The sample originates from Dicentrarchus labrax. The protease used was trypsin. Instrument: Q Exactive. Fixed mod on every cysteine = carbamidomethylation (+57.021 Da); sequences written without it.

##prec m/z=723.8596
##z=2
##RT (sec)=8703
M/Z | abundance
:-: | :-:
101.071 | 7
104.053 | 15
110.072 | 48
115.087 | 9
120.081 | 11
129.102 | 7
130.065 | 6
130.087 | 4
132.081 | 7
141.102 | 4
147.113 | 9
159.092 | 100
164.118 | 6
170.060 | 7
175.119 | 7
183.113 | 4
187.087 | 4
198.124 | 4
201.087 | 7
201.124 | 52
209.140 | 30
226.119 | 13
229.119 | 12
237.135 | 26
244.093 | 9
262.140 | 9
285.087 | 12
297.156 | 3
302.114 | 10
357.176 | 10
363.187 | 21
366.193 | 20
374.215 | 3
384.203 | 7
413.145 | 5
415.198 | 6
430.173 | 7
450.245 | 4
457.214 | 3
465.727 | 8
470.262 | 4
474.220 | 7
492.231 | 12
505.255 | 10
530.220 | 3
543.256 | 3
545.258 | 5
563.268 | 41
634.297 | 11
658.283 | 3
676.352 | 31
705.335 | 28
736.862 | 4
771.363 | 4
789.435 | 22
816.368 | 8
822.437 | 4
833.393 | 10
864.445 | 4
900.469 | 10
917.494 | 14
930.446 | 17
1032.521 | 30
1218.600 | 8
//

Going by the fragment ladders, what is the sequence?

For precursor m/z 723.8596 and charge 2+: neutral mass 1445.705 Da.

y series, read from the C-terminus, beginning at water plus a proton (19.018):
y1 147.113: +128.095 = K
y2 262.140: +115.027 = D
y3 363.187: +101.047 = T
y4 492.231: +129.044 = E
y5 563.268: +71.037 = A
y6 676.352: +113.084 = L/I
y7 789.435: +113.083 = L/I
y8 917.494: +128.059 = Q
y9 1032.521: +115.027 = D
y10 1218.600: +186.079 = W
From the final y ion to the full peptide (MH+): 228.11 = a gap that fits D + L/I, or E + V, or M + P (order open)

The b series is read from the N-terminus and starts from a proton (1.007):
b2 229.119: +228.112 = a gap that fits D + L/I, or E + V, or M + P (order open)
b3 415.198: +186.079 = W
b4 530.220: +115.022 = D
b5 658.283: +128.063 = Q
b6 771.363: +113.080 = L/I

Result: <gap 228.112>WDQLLAETDK, incomplete where a mass is shown. L is written for L/I.

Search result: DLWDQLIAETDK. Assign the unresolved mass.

228.112 = DL (calculated 228.111)
The whole peptide comes to 1445.704 Da, against 1445.705 measured.

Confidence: very high, 99%
Peak assignments:
101.071: imm(Q)
129.102: y1-H2O
130.087: y1-NH3
147.113: y1
159.092: imm(W)
201.087: internal AE
201.124: a2
229.119: b2
244.093: internal DQ
262.140: y2
302.114: internal WD
357.176: internal DQL
363.187: y3
415.198: b3
430.173: internal WDQ
450.245: y8-H2O^2+
470.262: internal DQLI
474.220: y4-H2O
492.231: y4
530.220: b4
543.256: internal LWDQ
545.258: y5-H2O
563.268: y5
658.283: b5
676.352: y6
771.363: b6
789.435: y7
900.469: y8-NH3
917.494: y8
1032.521: y9
1218.600: y10